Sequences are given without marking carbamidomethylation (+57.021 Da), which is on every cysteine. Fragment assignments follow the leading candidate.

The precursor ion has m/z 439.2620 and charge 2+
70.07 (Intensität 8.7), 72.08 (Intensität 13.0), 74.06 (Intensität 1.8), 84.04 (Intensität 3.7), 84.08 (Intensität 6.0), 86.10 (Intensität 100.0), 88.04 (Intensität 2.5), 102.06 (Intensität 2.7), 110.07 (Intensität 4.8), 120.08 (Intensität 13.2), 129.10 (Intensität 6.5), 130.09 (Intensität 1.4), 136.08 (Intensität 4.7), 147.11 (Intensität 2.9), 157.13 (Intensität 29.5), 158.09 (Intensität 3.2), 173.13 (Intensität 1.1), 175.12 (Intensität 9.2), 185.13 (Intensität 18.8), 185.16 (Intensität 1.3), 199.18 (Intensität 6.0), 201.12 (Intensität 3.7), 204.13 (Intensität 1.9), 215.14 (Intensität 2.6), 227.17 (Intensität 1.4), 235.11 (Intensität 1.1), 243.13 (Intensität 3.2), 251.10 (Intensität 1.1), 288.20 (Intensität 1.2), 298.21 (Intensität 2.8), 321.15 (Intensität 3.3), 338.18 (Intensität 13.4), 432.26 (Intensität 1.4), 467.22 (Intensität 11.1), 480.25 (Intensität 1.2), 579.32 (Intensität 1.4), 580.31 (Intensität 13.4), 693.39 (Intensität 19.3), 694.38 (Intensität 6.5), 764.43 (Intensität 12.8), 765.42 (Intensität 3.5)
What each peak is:
175.12: y_1
338.18: y_2
467.22: y_3
580.31: y_4
693.39: y_5
764.43: y_6
185.13: b_2
298.21: b_3
158.09: y_1-NH3
321.15: y_2-NH3
157.13: a_2
199.18: internal LI-CO
215.14: internal IE-CO
227.17: internal LI
243.13: internal IE
84.04: immonium E-H2O
86.10: immonium L/I
102.06: immonium E
136.08: immonium Y
Matches:
1) LALIEYR [0.99]
PTMs: none; Formula: C41H68N10O11; Theoretical neutral mass: 876.5069 Da; Mass error: +2.9 ppm; Observed mass: 876.509 Da; Order not fixed by the main ion series: none

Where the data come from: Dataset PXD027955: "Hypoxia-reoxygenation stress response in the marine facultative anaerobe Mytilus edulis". The sample was taken from Mytilus edulis. Recorded for this sample: material: digestive gland mitochondria; extract: phosphoprotein enrichment; treatment: normoxic control. Protein cleavage by trypsin. Data acquired on Q Exactive.